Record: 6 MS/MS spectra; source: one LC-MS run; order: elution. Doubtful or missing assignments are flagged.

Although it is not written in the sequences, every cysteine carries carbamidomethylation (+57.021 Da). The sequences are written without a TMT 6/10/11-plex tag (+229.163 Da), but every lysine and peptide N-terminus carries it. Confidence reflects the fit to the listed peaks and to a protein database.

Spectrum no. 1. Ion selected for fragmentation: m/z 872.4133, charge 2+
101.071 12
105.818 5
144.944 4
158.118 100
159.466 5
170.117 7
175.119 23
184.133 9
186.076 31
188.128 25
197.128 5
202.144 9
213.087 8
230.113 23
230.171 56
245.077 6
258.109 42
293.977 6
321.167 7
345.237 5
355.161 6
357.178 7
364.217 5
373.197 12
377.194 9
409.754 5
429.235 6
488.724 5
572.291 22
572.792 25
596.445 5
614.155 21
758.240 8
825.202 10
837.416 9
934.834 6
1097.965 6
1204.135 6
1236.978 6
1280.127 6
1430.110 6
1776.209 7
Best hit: unassigned

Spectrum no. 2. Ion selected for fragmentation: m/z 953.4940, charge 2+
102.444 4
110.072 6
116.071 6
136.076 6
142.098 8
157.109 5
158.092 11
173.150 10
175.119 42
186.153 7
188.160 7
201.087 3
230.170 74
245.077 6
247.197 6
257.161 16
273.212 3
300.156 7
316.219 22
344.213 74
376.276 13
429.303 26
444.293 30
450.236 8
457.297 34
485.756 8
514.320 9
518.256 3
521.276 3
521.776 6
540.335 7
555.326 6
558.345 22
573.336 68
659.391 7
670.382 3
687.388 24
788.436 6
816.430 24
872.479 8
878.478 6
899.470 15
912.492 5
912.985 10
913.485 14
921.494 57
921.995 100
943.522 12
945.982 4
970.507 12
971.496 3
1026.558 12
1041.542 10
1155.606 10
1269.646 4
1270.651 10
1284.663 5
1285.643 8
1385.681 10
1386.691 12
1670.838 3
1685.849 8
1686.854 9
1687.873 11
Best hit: NLTEEM[Oxidation]AALDEAVVR - confident, 99%
Matched intensity: 76% | Backbone bonds with an ion: 10 of 14 | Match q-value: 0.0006 | Protein match: Myosin-7B (Myh7b, A2AQP0)
Fragment annotation: y1-H2O = 157.11 | y1-NH3 = 158.09 | y1 = 175.12 | internal EA = 201.09 | cleaved tag = 230.17 | internal DE = 245.08 | y2-NH3 = 257.16 | internal ALD = 300.16 | a1 = 316.22 | b1 = 344.21 | a2 = 429.30 | y4 = 444.29 | b2 = 457.30 | b3-H2O = 540.34 | y5-H2O = 555.33 | b3 = 558.35 | y5 = 573.34 | a4 = 659.39 | b4 = 687.39 | a5 = 788.44 | b5 = 816.43 | y8 = 872.48 | b6-CH4SO = 899.47 | p-CH4SO(2+) = 921.49 | p-CH4SO(2+) M+1 = 922.00 | y9 = 943.52 | b7-CH4SO = 970.51 | y10-CH4SO = 1026.56 | b8-CH4SO = 1041.54 | y11-CH4SO = 1155.61 | b10-CH4SO = 1269.65

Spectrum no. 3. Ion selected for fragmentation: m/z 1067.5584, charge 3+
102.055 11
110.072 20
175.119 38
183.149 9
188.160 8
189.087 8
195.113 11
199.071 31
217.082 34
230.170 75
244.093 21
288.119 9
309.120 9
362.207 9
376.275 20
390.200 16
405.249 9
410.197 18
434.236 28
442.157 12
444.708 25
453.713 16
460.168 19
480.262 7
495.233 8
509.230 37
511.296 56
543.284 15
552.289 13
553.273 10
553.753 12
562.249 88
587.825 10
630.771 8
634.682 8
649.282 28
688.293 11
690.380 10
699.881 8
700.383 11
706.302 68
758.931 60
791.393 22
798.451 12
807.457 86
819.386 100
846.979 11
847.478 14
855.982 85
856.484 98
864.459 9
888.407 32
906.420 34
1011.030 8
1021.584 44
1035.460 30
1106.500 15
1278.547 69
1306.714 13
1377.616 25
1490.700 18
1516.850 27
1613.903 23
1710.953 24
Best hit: CGDSGLSEAGDVLPPPLGLDKTETASR - confident, 99%
Matched intensity: 81% | Backbone bonds with an ion: 17 of 26 | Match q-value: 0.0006 | Protein match: Transforming, acidic coiled-coil containing protein 2 (Tacc2, E9Q8T1)
Fragment annotation: immonium E = 102.06 | y1 = 175.12 | internal SE-CO = 189.09 | internal PP = 195.11 | internal SE-H2O = 199.07 | internal SE = 217.08 | cleaved tag = 230.17 | internal AGD = 244.09 | internal SEA = 288.12 | a1 = 362.21 | b1 = 390.20 | internal LPPP = 405.25 | y4 = 434.24 | y7(2+) = 511.30 | b3 = 562.25 | b4 = 649.28 | b5-H2O = 688.29 | b5 = 706.30 | y12(2+) = 758.93 | a6 = 791.39 | y13-H2O(2+) = 798.45 | y13(2+) = 807.46 | b6 = 819.39 | y14-H2O(2+) = 846.98 | y14-NH3(2+) = 847.48 | y14(2+) = 855.98 | y14(2+) M+1 = 856.48 | b7-H2O = 888.41 | b7 = 906.42 | y7 = 1021.58 | b8 = 1035.46 | b9 = 1106.50 | b11 = 1278.55 | y10 = 1306.71 | b12 = 1377.62 | b13 = 1490.70 | y12 = 1516.85 | y13 = 1613.90 | y14 = 1710.95

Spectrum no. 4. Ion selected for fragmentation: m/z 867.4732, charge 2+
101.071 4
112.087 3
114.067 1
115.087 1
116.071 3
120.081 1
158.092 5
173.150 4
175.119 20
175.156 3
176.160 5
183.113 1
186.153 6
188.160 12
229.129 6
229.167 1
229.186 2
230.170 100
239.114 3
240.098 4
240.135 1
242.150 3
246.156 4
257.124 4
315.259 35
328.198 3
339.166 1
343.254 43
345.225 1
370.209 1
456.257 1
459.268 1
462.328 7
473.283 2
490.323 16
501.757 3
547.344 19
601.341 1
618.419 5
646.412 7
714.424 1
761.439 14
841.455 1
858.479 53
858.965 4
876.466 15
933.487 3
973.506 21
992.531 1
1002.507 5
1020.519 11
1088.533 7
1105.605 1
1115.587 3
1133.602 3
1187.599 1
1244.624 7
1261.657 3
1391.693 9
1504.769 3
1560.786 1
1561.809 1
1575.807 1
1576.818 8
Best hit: LFGVDDGSLQQVAR - confident, 99%
Matched intensity: 87% | Backbone bonds with an ion: 13 of 13 | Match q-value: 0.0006 | Protein match: Immunity-related GTPase family M protein 3 (Igtp, Q9DCE9)
Fragment annotation: immonium Q = 101.07 | immonium R-NH3 = 112.09 | immonium F = 120.08 | y1-NH3 = 158.09 | y1 = 175.12 | y2-NH3 = 229.13 | cleaved tag = 230.17 | internal LQ = 242.15 | y2 = 246.16 | internal QQ = 257.12 | a1 = 315.26 | y3-NH3 = 328.20 | b1 = 343.25 | y3 = 345.23 | internal LQQ = 370.21 | y4-NH3 = 456.26 | a2 = 462.33 | y4 = 473.28 | b2 = 490.32 | b3 = 547.34 | y5 = 601.34 | a4 = 618.42 | b4 = 646.41 | y6 = 714.42 | b5 = 761.44 | y8-NH3 = 841.46 | y8 = 858.48 | p-NH3(2+) = 858.97 | b6 = 876.47 | b7 = 933.49 | y9 = 973.51 | a8 = 992.53 | b8-H2O = 1002.51 | b8 = 1020.52 | y10 = 1088.53 | a9 = 1105.61 | b9-H2O = 1115.59 | b9 = 1133.60 | y11 = 1187.60 | y12 = 1244.62 | b10 = 1261.66 | y13 = 1391.69

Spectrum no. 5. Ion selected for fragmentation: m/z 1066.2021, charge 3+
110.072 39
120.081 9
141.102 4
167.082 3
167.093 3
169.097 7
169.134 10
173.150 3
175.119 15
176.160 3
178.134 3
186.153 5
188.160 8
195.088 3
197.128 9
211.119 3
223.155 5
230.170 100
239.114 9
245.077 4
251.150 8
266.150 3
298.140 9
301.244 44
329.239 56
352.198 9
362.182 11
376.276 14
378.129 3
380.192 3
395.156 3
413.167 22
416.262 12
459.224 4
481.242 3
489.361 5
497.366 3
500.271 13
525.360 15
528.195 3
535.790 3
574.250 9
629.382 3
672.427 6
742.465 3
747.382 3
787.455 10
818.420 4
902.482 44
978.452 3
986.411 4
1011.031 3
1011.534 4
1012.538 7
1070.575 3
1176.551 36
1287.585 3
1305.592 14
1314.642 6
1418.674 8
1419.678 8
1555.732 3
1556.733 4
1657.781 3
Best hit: VPVFDDPAEDLLTHLEPTCAAMEAAVR - confident, 99%
Matched intensity: 86% | Backbone bonds with an ion: 16 of 26 | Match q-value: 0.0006 | Protein match: Dual specificity phosphatase 28 (Dusp28, Q8BTR5)
Fragment annotation: immonium H = 110.07 | immonium F = 120.08 | internal PA-CO = 141.10 | internal PA = 169.10 | internal PV-CO = 169.13 | y1 = 175.12 | internal PV = 197.13 | internal TH-CO = 211.12 | internal HL-CO = 223.16 | cleaved tag = 230.17 | internal TH = 239.11 | internal ED = 245.08 | internal HL = 251.15 | internal PAE = 298.14 | a1 = 301.24 | b1 = 329.24 | internal LTH = 352.20 | internal HLE-H2O = 362.18 | internal FDD = 378.13 | internal HLE = 380.19 | internal DPAE = 413.17 | y4 = 416.26 | internal PVFD = 459.22 | internal THLE = 481.24 | a3 = 497.37 | b3 = 525.36 | internal PVFDD = 574.25 | b4 = 672.43 | y7 = 747.38 | b5 = 787.46 | y8 = 818.42 | b6 = 902.48 | y9 = 978.45 | b16(2+) = 1011.03 | b16(2+) M+1 = 1011.53 | b8 = 1070.58 | y11 = 1176.55 | y12-H2O = 1287.59 | y12 = 1305.59 | b10 = 1314.64 | y13 = 1418.67 | y13 M+1 = 1419.68 | y14 = 1555.73 | y14 M+1 = 1556.73

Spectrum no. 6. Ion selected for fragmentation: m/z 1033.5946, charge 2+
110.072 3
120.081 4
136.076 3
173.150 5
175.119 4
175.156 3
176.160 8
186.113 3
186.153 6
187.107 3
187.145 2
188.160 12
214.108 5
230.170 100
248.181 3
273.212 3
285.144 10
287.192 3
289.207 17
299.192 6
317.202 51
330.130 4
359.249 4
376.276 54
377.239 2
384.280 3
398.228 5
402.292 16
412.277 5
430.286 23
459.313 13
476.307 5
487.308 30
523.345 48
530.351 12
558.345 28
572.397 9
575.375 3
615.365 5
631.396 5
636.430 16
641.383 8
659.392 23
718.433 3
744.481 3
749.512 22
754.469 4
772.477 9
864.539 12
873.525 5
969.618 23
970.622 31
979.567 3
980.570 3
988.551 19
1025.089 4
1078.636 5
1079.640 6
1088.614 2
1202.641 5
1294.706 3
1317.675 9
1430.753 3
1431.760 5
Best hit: SIGATLTDVDDLIFK - confident, 99%
Matched intensity: 76% | Backbone bonds with an ion: 14 of 14 | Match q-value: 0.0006 | Protein match: Intermembrane lipid transfer protein VPS13C (Vps13c, Q8BX70)
Fragment annotation: immonium F = 120.08 | cleaved tag = 230.17 | a1 = 289.21 | b1 = 317.20 | internal DVD = 330.13 | y1-NH3 = 359.25 | y1 = 376.28 | a2 = 402.29 | b2-H2O = 412.28 | b2 = 430.29 | a3 = 459.31 | b3 = 487.31 | y2 = 523.35 | a4 = 530.35 | b4 = 558.35 | a5 = 631.40 | y3 = 636.43 | b5-H2O = 641.38 | b5 = 659.39 | a6 = 744.48 | y4 = 749.51 | b6-H2O = 754.47 | b6 = 772.48 | y5 = 864.54 | b7 = 873.53 | y6 = 979.57 | y6 M+1 = 980.57 | b8 = 988.55 | p-NH3(2+) = 1025.09 | y7 = 1078.64 | y7 M+1 = 1079.64 | b10 = 1202.64 | y9 = 1294.71 | b11 = 1317.68 | b12 = 1430.75

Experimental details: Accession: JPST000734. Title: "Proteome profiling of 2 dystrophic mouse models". The sample is from Mus musculus. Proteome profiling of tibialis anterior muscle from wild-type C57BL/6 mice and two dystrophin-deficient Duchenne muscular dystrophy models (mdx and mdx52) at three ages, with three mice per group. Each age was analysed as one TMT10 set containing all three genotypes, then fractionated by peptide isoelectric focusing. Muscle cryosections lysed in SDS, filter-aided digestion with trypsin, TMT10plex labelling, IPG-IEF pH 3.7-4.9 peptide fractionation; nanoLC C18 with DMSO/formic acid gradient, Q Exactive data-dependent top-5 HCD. Enzymatic digestion was performed using trypsin. Instrument and fragmentation method: Q Exactive, HCD.